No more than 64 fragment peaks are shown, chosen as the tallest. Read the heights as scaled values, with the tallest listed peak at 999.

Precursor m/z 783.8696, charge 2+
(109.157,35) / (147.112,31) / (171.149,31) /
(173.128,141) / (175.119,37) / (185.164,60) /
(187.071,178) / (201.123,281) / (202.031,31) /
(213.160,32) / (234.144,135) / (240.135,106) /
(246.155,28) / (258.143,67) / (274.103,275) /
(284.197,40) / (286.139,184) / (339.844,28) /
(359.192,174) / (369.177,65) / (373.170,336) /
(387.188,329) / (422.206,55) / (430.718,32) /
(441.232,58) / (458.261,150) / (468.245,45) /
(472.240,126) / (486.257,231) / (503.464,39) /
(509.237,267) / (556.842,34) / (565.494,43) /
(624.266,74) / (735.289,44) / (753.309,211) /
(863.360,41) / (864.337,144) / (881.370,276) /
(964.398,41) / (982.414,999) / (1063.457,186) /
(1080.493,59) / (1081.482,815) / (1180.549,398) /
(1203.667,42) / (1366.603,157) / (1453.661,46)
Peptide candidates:
- LSGEVVTQEN[+0.9840]SGMSK (99%)
PTMs: deamidation on N10
Calculated monoisotopic mass: 1565.7243 Da
Mass error: +0.2 ppm
Backbone bonds with an ion: 13 of 14
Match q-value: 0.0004
Protein's organism: Paracoccus denitrificans
Observed mass: 1565.725 Da
Stretches of unproven order: G12-M13
Peak labels: y1 at 147.11, a2 at 173.13, int(GE) at 187.07, b2 at 201.12, y2 at 234.14, b3-H2O at 240.14, b3 at 258.14, int(SGE) at 274.10, int(GEV) at 286.14, a4 at 359.19, b4-H2O at 369.18, int(SGEV) at 373.17, b4 at 387.19, y4 at 422.21, a5 at 458.26, b5-H2O at 468.25, b5 at 486.26, y5 at 509.24, y6 at 624.27, y7-H2O at 735.29, y7 at 753.31, y8-H2O at 863.36, y8-NH3 at 864.34, y8 at 881.37, y9-H2O at 964.40, y9 at 982.41, y10-H2O at 1063.46, y10 at 1081.48, y11 at 1180.55, y13 at 1366.60, y14 at 1453.66

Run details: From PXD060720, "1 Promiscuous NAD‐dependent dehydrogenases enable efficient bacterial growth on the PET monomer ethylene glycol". The analysed material came from Paracoccus denitrificans SD1. Sample details: material: cells. Enzyme: trypsin. The instrument in this experiment was Orbitrap Exploris 480; ions were fragmented by HCD.